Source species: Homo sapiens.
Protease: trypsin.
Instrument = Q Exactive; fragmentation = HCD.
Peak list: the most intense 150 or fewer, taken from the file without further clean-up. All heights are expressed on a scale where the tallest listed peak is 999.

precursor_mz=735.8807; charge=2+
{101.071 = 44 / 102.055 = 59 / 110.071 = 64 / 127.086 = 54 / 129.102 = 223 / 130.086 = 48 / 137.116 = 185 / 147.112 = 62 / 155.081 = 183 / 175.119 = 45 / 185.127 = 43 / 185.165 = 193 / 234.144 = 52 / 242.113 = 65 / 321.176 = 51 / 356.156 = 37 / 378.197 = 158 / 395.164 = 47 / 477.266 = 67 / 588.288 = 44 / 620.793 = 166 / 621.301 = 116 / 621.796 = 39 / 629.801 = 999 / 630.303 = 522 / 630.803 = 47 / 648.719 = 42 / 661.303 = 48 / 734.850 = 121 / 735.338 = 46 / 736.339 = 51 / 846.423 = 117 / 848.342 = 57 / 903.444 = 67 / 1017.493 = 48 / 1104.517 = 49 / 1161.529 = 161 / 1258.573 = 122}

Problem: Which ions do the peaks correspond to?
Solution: 147.112 y1 +K; 234.144 y2 +S; 321.176 y3 +S; 378.197 y4 +G; 477.266 y5 +V; 846.423 y9; 903.444 y10 +G; 1017.493 y12 +GG; 1104.517 y13 +S; 629.801 y15++ +PG; 129.102 y1-H2O; 130.086 y1-NH3; 620.793 y15-H2O++; 185.165 a2; 127.086 int(PG-CO); 155.081 int(PG); 242.113 int(PGS); 356.156 int(PGSGG); 101.071 imm(Q); 630.303 y15++ isotope; 630.803 y15++ 2nd isotope

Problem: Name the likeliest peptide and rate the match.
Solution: LVPGSGGGPGSQVGSSK [99%]

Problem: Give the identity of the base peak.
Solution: m/z 629.801 is identified as y15++, representing the last 15 residues (PGSGGGPGSQVGSSK), charge 2+.

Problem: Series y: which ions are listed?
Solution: y1, y2, y3, y4, y5, y9, y10, y12, y13 and y15.

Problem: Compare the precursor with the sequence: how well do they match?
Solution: Theoretical m/z 735.8810; mass error -0.4 ppm.